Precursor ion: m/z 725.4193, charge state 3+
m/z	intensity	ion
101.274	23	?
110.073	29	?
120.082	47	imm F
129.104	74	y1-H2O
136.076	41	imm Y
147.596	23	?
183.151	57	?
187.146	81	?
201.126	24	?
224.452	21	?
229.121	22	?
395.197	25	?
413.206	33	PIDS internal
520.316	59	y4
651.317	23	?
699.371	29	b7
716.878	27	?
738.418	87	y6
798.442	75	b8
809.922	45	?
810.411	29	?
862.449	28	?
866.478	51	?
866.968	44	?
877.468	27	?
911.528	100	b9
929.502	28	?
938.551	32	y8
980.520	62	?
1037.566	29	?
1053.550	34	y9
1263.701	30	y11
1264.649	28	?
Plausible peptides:
1. KADDVIGVIPIDSIFAPIYK (strong)
Molecular formula: C103H164N22O29 | Calculated monoisotopic mass: 2173.2035 Da | Error: +15.0 ppm | Cleavages seen: 7 of 19 | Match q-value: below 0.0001 | From protein: DNA-directed RNA polymerase subunit alpha (rpoA, A0A8S0W1Z5) | Protein positions: 156-175 | Protein's organism: Acididesulfobacillus acetoxydans | Residues whose order the peaks leave open: K1-G7, P10-I11, S13-I14, F15-A16, P17-K20

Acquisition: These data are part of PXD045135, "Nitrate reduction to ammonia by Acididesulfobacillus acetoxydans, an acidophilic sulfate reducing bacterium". Organism(s): Acididesulfobacillus acetoxydans. The sample: strain: DSM 29876; material: cells; medium: anoxic basal medium with glycerol and yeast extract; time: mid-exponential phase; treatment: nitrate as electron acceptor (20 mM nitrate). Proteins were digested with trypsin. Spectra from Orbitrap Exploris 480, fragmentation method HCD.